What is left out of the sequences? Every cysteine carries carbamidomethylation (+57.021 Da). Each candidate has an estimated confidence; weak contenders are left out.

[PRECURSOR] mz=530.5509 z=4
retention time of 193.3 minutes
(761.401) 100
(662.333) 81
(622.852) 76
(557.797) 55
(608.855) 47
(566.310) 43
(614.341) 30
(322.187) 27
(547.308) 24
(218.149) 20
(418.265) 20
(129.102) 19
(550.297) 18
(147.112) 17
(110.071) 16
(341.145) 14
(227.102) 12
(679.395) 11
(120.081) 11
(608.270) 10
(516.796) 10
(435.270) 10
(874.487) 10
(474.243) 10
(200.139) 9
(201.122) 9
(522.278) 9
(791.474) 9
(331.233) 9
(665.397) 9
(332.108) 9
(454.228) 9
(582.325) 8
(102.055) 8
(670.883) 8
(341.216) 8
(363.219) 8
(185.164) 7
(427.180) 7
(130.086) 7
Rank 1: IAHLDLKPENILVDESLAK picked at isotope +1 (very likely)
Modifications: none
Species: Homo sapiens
Measured neutral mass: 2118.174 Da (M+1 peak)
Peak assignments:
102.06  Imm-E
110.07  Imm-H
129.10  y1-H2O
130.09  y1-NH3
147.11  y1
200.14  y2-H2O
201.12  y2-NH3
218.15  y2
227.10  int. PE
322.19  b3
331.23  y3
332.11  int. DES
341.15  int. PEN
341.22  int. NIL
418.27  y4
435.27  b4
454.23  int. PENI
547.31  y5
550.30  b5
557.80  b10-NH3²⁺
566.31  b10²⁺
614.34  b11-NH3²⁺
622.85  b11²⁺
662.33  y6
670.88  b12-NH3²⁺
679.40  b12²⁺
761.40  y7
791.47  b7
874.49  y8

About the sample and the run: Derived from Homo sapiens. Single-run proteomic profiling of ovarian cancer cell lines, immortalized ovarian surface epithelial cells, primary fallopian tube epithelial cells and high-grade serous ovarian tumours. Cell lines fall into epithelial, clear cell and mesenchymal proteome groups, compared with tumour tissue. The digesting enzyme was trypsin. Tandem mass spectra were obtained by HCD.